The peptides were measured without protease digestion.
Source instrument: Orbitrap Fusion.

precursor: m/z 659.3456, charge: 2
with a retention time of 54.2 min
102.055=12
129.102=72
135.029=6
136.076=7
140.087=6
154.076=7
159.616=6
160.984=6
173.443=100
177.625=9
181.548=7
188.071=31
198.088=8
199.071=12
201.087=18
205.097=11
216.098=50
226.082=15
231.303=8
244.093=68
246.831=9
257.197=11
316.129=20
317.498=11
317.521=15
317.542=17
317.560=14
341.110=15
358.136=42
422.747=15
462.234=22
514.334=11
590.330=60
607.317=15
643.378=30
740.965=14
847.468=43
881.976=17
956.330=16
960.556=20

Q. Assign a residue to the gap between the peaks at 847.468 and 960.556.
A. The interval measures 113.088 and matches leucine or isoleucine (L/I), residue mass 113.084.

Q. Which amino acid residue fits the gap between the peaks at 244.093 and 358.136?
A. The gap is 114.043, which matches asparagine (N), residue mass 114.043.

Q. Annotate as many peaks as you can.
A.
205.097  y1
462.234  y3
590.330  y4
847.468  y7
960.556  y8
244.093  b2
358.136  b3
316.129  y2-H2O
226.082  b2-H2O
341.110  b3-NH3
216.098  a2
257.197  int. KK
102.055  imm(E)

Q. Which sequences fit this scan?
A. NENLGTVKKEW
Probability correct: 99%

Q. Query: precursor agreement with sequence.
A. The computed m/z is 659.3435; the error is therefore +3.2 ppm.

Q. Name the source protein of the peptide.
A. Early endosome antigen 1 (EEA1, Q15075), residues 1247 to 1257.

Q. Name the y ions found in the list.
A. y1, y3, y4, y7 and y8.